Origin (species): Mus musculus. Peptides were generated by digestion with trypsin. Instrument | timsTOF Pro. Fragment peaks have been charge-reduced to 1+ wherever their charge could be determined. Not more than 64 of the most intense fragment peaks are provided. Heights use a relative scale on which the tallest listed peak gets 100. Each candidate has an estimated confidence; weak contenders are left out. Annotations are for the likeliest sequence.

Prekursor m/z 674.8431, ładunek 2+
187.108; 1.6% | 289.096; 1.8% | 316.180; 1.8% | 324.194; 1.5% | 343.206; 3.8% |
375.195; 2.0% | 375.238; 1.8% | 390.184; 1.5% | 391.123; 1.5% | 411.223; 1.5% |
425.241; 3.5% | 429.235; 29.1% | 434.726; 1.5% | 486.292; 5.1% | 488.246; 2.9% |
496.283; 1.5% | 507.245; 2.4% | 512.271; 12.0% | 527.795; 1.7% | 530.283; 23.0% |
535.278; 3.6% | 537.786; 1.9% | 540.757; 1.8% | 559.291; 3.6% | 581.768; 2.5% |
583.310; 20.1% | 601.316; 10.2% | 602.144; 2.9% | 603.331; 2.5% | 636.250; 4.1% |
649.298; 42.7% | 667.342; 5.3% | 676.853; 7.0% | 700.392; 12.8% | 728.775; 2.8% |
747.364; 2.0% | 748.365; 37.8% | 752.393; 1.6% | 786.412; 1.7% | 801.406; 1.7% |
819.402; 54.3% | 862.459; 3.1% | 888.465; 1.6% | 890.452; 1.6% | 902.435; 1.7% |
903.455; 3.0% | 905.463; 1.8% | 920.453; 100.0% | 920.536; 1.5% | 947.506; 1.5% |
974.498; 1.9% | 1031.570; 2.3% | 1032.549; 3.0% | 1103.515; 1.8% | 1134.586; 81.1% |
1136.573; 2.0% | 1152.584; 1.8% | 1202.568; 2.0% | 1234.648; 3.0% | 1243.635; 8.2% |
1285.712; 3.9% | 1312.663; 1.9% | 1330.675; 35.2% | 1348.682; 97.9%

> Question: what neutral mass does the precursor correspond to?
1347.672 Da; that is (m/z − 1.00728) times 2.

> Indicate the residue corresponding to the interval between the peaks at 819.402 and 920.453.
They sit 101.051 apart, and that matches threonine (T) (residue mass 101.048).

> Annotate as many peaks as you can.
{"649.298": "y6", "748.365": "y7", "819.402": "y8", "920.453": "y9", "1134.586": "y10", "429.235": "b3", "530.283": "b4", "601.316": "b5", "700.392": "b6", "1103.515": "b10", "1202.568": "b11", "902.435": "y9-H2O", "411.223": "b3-H2O", "512.271": "b4-H2O", "583.310": "b5-H2O", "187.108": "a2", "1348.682": "prec", "289.096": "C[+57.0215]GA internal", "486.292": "VK[+86.0368]TA internal"}

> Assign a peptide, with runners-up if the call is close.
DVK[+86.0368]TAVDC[+57.0215]GAVK
Confidence in the match: probable, 90%

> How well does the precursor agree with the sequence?
The error is +0.9 ppm, given a calculated m/z of 674.8425.

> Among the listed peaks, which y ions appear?
y6, y7, y8, y9 and y10.

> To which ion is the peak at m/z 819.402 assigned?
It is y8 at m/z 819.402: the last 8 residues (AVDCGAVK), charge 1+.

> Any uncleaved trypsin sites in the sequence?
It has none.